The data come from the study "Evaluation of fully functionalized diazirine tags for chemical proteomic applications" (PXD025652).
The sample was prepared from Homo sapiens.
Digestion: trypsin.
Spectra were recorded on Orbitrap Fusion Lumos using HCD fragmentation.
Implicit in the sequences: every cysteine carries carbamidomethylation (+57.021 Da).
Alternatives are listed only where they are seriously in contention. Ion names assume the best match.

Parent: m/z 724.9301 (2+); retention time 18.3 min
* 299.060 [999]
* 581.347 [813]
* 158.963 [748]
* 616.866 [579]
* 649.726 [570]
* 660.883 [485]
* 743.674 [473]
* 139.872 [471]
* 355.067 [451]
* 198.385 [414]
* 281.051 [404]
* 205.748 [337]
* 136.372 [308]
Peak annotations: y5 (581.347)
Proposed sequence: DKLLSTPLHVAVR (tentative)